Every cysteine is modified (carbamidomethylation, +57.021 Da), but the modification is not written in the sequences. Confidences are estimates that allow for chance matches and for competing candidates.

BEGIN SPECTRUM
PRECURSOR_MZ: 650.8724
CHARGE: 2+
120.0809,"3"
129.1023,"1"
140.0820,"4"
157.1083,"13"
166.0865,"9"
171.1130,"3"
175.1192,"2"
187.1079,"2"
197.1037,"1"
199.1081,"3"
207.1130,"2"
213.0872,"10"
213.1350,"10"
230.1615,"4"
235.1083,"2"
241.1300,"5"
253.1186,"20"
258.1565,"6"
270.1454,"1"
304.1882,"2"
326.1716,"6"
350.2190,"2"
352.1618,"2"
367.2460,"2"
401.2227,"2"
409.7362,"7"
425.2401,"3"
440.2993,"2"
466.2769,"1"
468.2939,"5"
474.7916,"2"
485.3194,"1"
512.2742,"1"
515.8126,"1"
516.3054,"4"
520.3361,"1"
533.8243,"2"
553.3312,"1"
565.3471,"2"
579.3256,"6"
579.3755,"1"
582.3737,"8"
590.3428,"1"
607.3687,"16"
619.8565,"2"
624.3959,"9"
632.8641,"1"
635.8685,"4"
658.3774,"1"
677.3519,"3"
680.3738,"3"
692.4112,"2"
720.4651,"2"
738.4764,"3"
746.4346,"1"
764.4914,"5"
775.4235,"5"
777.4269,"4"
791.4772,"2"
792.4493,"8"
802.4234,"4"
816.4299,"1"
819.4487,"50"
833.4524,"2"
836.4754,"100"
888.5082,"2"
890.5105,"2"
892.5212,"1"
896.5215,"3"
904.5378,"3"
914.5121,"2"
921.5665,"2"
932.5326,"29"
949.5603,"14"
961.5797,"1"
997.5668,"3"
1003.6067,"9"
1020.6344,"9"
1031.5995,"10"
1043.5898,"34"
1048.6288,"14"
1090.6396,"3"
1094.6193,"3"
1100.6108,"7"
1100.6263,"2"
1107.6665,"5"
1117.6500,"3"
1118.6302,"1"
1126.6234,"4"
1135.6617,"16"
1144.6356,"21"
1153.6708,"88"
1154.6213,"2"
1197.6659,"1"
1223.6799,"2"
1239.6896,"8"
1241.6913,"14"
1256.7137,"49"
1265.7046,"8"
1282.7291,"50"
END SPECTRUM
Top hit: RTPIRPDLVSF 99%
Mods: none | Matched intensity: 55% | Bond coverage: 8 of 10 | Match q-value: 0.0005 | Source protein: Large ribosomal subunit protein uL4 (rpl-4, O02056) | Position in protein: 28-38 | Species: Caenorhabditis elegans | Observed mass: 1299.730 Da | Stretches of unproven order: P3-I4, P6-D7
Fragment annotation: 166.0865: y1 +F, 253.1186: y2 +S, 677.3519: y6, 833.4524: y7 +R, 1043.5898: y9 +PI, 1144.6356: y10 +T, 258.1565: b2 +RT, 468.2939: b4 +PI, 624.3959: b5 +R, 836.4754: b7 +PD, 949.5603: b8 +L, 1048.6288: b9 +V, 1135.6617: b10 +S, 235.1083: y2-H2O, 816.4299: y7-NH3, 1126.6234: y10-H2O, 241.1300: b2-NH3, 607.3687: b5-NH3, 304.1882: b5-NH3++, 819.4487: b7-NH3, 409.7362: b7-H2O++, 932.5326: b8-NH3, 466.2769: b8-H2O++, 1031.5995: b9-NH3, 515.8126: b9-H2O++, 516.3054: b9-NH3++, 1117.6500: b10-H2O, 1118.6302: b10-NH3, 230.1615: a2, 440.2993: a4, 921.5665: a8, 1020.6344: a9, 1107.6665: a10, 171.1130: int(TP-CO), 187.1079: int(VS), 199.1081: int(TP), 213.0872: int(PD), 326.1716: int(PDL), 367.2460: int(PIR), 425.2401: int(PDLV), 512.2742: int(PDLVS), 579.3256: int(PIRPD), 692.4112: int(PIRPDL), 120.0809: imm. F

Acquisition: The sample was taken from Caenorhabditis elegans. Meiotic nuclei isolated from young adults; anti-HA immunoprecipitation of SYP-4::HA, SDS-PAGE, in-gel trypsin or chymotrypsin digestion; nanoLC C18 (HSS T3) coupled to Orbitrap Fusion Lumos, positive mode, data-dependent MS/MS; Mascot search with phospho (STY). Recorded for this sample: strain: syp-4::ha(ie29); gfp::cosa-1(meIs8); genotype: HA-tagged SYP-4, GFP-tagged COSA-1; material: meiotic nuclei from germline; time: young adult (48 hours after L1); medium: peptone-enriched nematode growth medium with E. coli OP50; treatment: bait: anti-HA antibody (SYP-4::HA); extract: anti-HA immunoprecipitation, in-gel digestion. Protease for the digest: chymotrypsin.